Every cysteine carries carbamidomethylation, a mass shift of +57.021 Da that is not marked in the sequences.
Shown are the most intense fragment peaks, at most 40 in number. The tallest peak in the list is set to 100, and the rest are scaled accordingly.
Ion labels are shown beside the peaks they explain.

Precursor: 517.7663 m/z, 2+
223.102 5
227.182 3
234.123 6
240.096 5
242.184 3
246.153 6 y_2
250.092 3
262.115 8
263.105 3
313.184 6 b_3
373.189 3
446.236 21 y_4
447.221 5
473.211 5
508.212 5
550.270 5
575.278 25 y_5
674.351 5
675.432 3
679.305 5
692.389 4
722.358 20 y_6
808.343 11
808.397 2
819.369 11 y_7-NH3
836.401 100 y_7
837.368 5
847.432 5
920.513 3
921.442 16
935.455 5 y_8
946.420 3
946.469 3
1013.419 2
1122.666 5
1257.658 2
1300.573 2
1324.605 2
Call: VVNFEAEAR [high, 99%]
Modifications: none | Precursor mass error: -1.2 ppm | Matched intensity: 59% | Bonds covered: 6 of 8 | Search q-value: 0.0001 | Organism: Oncorhynchus mykiss | Observed mass: 1033.518 Da

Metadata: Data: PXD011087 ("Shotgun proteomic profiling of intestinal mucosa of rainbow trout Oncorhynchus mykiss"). Taxon: Oncorhynchus mykiss. The sample: material: posterior intestinal mucosa; treatment: Yersinia ruckeri biotype 1 (CSF007-82) bath exposure; time: 3 days post exposure; extract: FASP tryptic digest. Protease for the digest: trypsin. The spectra were recorded on TripleTOF 5600.